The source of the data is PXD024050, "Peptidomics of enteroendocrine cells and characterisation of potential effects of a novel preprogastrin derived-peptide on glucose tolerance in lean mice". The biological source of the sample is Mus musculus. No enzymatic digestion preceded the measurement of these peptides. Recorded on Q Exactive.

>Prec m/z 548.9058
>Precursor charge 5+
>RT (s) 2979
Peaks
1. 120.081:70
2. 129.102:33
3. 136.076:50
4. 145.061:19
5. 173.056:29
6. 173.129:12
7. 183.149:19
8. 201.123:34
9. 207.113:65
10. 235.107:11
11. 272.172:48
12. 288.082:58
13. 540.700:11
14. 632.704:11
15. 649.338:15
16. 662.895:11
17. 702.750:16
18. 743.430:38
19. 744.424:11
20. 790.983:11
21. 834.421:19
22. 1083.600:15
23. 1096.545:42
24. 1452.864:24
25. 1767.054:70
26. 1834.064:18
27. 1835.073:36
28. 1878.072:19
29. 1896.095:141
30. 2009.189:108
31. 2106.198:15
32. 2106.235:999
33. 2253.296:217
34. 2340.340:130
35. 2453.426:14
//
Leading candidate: DGDLSFPLESVKKLKGLREVQEPR
Probability correct: 0.99
Runners-up: nothing close
Modifications: none
Molecular formula: C121H202N34O38
Theoretical neutral mass: 2739.4919 Da
Precursor mass error: +0.3 ppm
Bonds covered: 13 of 23
Protein match: Guanylin (Guca2a, P33680)
Location: 26-49
Measured neutral mass: 2739.493 Da
Matched peaks:
  272.172 y2
  1083.600 y9
  662.895 y11++
  1452.864 y12
  790.983 y13++
  1767.054 y15
  1896.095 y16
  632.704 y16+++
  2009.189 y17
  2106.235 y18
  702.750 y18+++
  2253.296 y19
  2340.340 y20
  2453.426 y21
  173.056 b2
  288.082 b3
  145.061 a2
  173.129 internal-LS-CO
  201.123 internal-LS
  207.113 internal-SF-CO
  235.107 internal-SF
  120.081 imm(F)